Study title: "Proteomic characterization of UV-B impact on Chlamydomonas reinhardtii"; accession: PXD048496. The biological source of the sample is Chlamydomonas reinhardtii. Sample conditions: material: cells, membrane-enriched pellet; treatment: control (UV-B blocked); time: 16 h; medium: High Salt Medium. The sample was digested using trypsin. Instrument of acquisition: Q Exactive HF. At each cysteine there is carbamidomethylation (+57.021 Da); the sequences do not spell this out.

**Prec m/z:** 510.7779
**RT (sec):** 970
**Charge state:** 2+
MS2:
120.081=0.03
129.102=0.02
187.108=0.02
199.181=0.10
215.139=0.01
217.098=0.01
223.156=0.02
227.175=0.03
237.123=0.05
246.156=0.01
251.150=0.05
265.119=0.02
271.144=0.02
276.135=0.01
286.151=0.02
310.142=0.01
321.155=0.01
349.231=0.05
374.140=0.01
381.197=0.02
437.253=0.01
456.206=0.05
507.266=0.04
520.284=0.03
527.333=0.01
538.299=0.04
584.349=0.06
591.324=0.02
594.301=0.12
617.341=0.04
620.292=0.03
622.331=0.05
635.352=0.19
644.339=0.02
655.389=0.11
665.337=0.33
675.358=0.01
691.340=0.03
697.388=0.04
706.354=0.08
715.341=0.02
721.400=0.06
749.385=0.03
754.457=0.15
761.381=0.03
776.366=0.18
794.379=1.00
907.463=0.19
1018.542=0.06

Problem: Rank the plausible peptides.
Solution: IIEASGFQR, secure

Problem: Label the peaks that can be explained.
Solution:
- 794.38: y7
- 665.34: y6
- 907.46: y8
- 776.37: y7-18
- 594.30: y5
- 199.18: a2
- 507.27: y4
- 227.18: b2
- 120.08: Imm-F
- 286.15: y2-17
- 276.14: internal FQ
Probable second peptide in the scan: HLPTAADANPTVYR, charge 3, m/z 509.26; its peaks: b2 251.15, y3 437.25, b5 520.28, y4 538.30, b6 591.32, y5 635.35, b7 706.35